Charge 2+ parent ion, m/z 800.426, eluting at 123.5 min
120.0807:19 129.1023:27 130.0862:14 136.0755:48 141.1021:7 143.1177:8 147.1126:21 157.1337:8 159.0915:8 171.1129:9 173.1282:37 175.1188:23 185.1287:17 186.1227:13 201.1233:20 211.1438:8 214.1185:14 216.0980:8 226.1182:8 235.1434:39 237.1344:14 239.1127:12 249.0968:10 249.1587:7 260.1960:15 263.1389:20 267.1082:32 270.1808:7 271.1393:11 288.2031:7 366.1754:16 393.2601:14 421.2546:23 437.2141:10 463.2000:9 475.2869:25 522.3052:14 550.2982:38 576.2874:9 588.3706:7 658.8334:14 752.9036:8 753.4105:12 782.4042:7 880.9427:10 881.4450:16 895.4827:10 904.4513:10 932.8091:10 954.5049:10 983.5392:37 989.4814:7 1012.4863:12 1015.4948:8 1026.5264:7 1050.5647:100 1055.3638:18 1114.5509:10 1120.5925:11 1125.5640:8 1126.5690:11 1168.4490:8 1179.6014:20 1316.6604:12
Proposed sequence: IAVHEPSFMISQLK
Assignment confidence: 99%
Also possible: nothing close
Calculated mass: 1598.8490 Da; Explained intensity: 45%
Ion assignments: imm. F 120.08; y1-H2O+ 129.10; y1-NH3+ 130.09; y1+ 147.11; a2+ 157.13; b2+ 185.13; y2+ 260.20; internal VHE 366.18; a4+ 393.26; b4+ 421.25; internal AVHE 437.21; internal PSFM 463.20; y4+ 475.29; a5+ 522.31; b5+ 550.30; internal PSFMI 576.29; y5+ 588.37; y11++ 658.83; b8+ 881.45; b9+ 1012.49; y9+ 1050.56; b10+ 1125.56; y10+ 1179.60; y11+ 1316.66

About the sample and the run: The sample material stems from Homo sapiens. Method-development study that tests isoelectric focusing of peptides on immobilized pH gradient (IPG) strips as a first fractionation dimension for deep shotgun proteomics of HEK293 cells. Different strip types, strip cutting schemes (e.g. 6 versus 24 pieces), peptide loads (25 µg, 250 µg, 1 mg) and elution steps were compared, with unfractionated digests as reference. Sample details: run type: fraction series; strain: HEK293; material: cells; dose: 250 µg peptide; fraction: 06. Protease: trypsin. The spectra were recorded with HCD fragmentation.